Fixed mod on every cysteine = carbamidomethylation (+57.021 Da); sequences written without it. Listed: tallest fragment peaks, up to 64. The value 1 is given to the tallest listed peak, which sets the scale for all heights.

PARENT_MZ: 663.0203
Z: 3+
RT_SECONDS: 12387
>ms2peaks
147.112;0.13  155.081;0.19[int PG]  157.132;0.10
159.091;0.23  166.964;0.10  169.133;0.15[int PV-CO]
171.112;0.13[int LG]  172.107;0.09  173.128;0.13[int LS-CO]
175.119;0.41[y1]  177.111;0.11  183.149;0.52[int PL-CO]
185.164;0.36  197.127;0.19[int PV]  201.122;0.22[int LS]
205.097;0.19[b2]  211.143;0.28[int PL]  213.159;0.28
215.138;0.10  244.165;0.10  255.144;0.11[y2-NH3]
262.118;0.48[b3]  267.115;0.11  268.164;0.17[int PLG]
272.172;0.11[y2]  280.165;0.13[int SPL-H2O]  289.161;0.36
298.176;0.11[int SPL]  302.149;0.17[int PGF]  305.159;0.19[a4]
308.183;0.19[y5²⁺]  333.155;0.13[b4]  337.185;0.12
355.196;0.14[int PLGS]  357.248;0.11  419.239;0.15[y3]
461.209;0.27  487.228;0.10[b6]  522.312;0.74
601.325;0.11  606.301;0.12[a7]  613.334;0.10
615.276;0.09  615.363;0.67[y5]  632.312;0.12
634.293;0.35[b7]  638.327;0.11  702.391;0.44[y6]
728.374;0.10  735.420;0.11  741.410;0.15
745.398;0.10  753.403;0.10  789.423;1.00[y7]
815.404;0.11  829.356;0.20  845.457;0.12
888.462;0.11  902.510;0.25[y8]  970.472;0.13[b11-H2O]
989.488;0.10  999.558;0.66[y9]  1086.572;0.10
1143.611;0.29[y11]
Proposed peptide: FGGAPGFPLGSPLSSPVFPR
Chance of being right: 99%
Chemical formula: C95H139N23O24 | Calculated mass: 1986.0363 Da | Mass error: +1.4 ppm | Explained intensity: 62% | Bond coverage: 14 of 19 | Measured neutral mass: 1986.039 Da

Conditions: Organism(s): Homo sapiens. Sample conditions: material: saphenous vein tissue; clinical group: normal saphenous vein; extract: 4 M guanidine hydrochloride extract. Fragmentation = HCD.